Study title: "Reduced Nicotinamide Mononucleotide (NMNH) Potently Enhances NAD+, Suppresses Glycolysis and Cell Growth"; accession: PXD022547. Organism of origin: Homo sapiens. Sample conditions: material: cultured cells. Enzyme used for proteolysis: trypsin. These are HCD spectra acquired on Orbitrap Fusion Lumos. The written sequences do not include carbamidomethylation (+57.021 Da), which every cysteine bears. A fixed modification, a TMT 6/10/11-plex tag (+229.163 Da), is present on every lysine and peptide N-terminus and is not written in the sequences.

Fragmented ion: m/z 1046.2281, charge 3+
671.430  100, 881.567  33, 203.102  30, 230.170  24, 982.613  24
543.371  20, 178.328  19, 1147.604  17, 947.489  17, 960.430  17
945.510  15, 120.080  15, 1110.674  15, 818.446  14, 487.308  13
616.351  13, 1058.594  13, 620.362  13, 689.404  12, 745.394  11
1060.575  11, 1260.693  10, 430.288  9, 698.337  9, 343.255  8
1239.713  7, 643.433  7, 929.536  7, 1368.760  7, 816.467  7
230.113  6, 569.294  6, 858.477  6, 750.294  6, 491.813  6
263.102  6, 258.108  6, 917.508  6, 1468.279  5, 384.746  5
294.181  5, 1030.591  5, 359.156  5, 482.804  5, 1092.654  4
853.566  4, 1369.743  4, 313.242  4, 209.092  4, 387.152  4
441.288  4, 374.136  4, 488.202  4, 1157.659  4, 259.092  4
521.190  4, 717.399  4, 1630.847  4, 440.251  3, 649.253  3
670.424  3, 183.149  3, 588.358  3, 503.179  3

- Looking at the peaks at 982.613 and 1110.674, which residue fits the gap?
  The separation is 128.061, consistent with glutamine (Q) at residue mass 128.059.

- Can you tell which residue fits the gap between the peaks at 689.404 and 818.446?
  Peak-to-peak difference 129.042; matches glutamate (E), residue mass 129.043.

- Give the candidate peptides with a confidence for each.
  1) LSIQPLTQEEFDFVLSLEEKEPS, probability 0.99

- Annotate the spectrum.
  b4+ 671.430, b6+ 881.567, y2+ 203.102, tag ion 230.170, b7+ 982.613, b3+ 543.371, y8+ 1147.604, y6+ 947.489, F immonium 120.080, b8+ 1110.674, y5+ 818.446, int(EK) 487.308, int(EEK) 616.351, y4+ 689.404, int(EEKE) 745.394, y7+ 1060.575, y9+ 1260.693, b2+ 430.288, int(PLTQEE) 698.337, b1+ 343.255, b9+ 1239.713, a4+ 643.433, b10+ 1368.760, int(TQ) 230.113, int(PLTQE) 569.294, int(FD) 263.102, int(QE) 258.108, int(TQE) 359.156, b8-H2O+ 1092.654, a6+ 853.566, int(QEE) 387.152, int(TQEE) 488.202, int(EE) 259.092, int(EEFD) 521.190, b12+ 1630.847, int(QPLT) 440.251

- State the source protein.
  Thymocyte nuclear protein 1 (THYN1, Q9P016), residues 203 to 225.